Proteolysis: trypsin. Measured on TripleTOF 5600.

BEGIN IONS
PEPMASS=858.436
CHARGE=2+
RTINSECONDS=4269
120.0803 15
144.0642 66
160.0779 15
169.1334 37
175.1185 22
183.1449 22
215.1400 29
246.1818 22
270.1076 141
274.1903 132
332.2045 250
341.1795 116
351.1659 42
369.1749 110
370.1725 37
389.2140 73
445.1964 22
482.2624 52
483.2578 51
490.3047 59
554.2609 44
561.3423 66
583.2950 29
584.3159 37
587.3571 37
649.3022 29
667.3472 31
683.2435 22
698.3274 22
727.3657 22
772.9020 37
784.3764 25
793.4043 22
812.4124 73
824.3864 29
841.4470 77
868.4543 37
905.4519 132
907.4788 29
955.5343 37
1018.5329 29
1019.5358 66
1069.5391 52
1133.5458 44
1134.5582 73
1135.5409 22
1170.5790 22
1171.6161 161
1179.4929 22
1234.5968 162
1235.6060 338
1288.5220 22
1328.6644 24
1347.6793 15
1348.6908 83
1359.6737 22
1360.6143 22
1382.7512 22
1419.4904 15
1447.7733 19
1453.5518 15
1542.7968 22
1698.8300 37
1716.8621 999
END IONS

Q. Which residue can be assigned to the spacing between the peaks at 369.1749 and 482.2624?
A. The gap equals 113.0875 and corresponds to leucine or isoleucine (L/I), which has a residue mass of 113.0841.

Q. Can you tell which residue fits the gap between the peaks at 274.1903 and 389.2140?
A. The observed gap, 115.0237, agrees with the residue mass of aspartate (D), 115.0269.

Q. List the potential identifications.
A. DGPVITDLGNM[Oxidation]VVDVR, probability 99%

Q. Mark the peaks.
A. 175.1185 -> y1 | 270.1076 -> b3 | 274.1903 -> y2 | 341.1795 -> a4 | 351.1659 -> b4-18 | 369.1749 -> b4 | 389.2140 -> y3 | 482.2624 -> b5 | 587.3571 -> y5 | 698.3274 -> b7 | 793.4043 -> b8-18 | 841.4470 -> y8-64 | 868.4543 -> b9 | 905.4519 -> y8 | 1018.5329 -> y9 | 1133.5458 -> y10 | 1234.5968 -> y11 | 1347.6793 -> y12

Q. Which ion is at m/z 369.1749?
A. The identity of the m/z 369.1749 peak is b4: the first 4 residues (DGPV), charge 1+.

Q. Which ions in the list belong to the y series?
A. y1, y2, y3, y5, y8, y9, y10, y11 and y12.

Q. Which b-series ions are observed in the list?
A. b3, b4, b5, b7 and b9.

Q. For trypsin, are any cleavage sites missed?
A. No missed cleavages.